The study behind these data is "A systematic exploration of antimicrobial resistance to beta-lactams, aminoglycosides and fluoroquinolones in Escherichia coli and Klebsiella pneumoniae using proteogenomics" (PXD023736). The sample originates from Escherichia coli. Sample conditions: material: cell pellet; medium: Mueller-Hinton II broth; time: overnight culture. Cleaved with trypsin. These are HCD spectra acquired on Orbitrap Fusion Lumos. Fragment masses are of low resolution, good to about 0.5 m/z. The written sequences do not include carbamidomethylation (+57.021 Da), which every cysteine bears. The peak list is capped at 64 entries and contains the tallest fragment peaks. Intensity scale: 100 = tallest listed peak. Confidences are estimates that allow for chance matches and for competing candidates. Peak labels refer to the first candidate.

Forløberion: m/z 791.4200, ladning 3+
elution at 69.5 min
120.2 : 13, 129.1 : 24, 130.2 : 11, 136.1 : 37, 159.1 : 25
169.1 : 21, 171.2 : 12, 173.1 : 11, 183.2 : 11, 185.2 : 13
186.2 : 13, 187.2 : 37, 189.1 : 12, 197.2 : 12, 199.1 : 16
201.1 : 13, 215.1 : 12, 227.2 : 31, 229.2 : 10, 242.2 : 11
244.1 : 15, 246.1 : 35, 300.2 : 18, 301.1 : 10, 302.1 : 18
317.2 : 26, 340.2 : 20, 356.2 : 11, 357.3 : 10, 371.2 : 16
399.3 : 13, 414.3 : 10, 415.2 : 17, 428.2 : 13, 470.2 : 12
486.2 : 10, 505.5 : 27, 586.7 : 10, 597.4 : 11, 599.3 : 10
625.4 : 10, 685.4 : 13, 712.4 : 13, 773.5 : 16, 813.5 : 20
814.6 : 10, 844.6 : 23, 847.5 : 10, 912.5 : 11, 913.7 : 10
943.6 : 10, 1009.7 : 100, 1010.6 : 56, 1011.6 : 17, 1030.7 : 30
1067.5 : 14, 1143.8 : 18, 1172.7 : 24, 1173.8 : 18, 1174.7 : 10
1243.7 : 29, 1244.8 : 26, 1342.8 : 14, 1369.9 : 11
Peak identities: y5 625.4 | y6 712.4 | y7 813.5 | y8 912.5 | y9 1009.7 | y9²⁺ 505.5 | y10 1172.7 | y11 1243.7 | y12 1342.8 | b2 189.1 | b3 246.1 | b10 1030.7 | b2-H2O 171.2 | b5-H2O 414.3 | Imm-Y 136.1 | Imm-W 159.1 | y7 13C 814.6 | y9 13C 1010.6 | y10 13C 1173.8 | y11 13C 1244.8
Best hit: MGGVSLWDLAVAYPVTSHLTVR
Certainty: probable
Alternative assignments: none
Modifications: none | Formula: C108H170N28O30S | Monoisotopic mass: 2371.2358 Da | Error: +1.0 ppm | Share of listed intensity explained: 44% | Bonds covered: 10 of 21 | Taxon: Escherichia coli